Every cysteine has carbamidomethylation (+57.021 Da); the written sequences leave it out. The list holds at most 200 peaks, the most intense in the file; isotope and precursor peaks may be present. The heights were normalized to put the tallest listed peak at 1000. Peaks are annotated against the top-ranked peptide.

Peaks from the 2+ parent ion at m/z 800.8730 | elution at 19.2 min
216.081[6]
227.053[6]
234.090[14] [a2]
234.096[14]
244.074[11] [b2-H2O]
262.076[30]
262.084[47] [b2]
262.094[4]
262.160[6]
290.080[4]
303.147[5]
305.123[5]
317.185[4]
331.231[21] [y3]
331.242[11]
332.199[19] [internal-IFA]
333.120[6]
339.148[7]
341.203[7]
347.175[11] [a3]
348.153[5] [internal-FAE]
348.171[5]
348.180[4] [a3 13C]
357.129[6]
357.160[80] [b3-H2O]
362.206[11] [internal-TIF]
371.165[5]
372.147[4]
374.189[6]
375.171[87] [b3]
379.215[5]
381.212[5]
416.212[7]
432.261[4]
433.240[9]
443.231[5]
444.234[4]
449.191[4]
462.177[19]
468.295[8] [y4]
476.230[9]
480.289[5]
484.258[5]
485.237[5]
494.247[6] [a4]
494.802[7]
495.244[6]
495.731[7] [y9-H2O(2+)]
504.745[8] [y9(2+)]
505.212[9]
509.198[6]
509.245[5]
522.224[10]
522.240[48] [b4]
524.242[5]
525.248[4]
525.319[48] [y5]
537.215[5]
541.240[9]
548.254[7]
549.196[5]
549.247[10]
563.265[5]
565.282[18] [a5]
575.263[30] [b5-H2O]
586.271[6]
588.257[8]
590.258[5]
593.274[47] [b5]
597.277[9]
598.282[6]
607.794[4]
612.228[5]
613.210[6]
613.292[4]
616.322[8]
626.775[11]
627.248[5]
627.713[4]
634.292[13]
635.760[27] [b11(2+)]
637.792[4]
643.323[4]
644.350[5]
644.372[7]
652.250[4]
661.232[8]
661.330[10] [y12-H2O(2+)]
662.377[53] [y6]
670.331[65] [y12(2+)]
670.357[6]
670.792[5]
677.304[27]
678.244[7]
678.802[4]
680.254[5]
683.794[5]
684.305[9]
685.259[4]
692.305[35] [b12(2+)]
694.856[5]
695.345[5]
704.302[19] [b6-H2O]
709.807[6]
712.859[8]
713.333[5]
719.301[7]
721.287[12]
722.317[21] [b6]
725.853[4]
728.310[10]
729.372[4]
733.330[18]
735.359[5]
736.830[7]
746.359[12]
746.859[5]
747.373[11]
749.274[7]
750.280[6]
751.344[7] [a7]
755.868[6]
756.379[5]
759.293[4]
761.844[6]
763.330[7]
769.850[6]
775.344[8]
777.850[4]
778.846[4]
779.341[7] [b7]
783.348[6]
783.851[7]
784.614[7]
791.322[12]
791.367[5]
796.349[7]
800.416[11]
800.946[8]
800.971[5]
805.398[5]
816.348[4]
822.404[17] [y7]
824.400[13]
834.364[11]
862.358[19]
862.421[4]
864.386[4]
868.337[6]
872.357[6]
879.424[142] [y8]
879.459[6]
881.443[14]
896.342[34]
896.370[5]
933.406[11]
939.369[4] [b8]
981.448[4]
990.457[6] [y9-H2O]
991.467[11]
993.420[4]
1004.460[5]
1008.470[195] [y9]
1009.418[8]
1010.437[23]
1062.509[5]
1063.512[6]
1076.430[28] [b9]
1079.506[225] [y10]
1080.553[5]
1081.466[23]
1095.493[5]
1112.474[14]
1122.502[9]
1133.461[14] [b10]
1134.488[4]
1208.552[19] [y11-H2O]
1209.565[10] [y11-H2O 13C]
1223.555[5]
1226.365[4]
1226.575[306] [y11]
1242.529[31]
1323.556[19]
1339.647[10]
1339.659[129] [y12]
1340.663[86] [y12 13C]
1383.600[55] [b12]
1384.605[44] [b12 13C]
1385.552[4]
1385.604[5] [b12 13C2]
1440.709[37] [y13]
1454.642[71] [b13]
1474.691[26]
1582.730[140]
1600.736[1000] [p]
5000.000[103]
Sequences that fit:
  CTIFAEGCHGHLAK, probability 99%
Backbone bonds with an ion: 13 of 13
Precursor neutral mass: 1599.731 Da

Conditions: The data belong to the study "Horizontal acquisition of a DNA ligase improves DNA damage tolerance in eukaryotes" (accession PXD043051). The sample comes from Adineta vaga. Bdelloid rotifer Adineta vaga was exposed to X-ray radiation and its soluble proteome was compared with non-irradiated animals at several times after irradiation. The aim was to find proteins induced by ionizing radiation, such as a horizontally acquired DNA ligase. Recorded for this sample: material: whole animal soluble protein extract. The proteins were cleaved with trypsin. What were the spectra measured on? timsTOF Pro.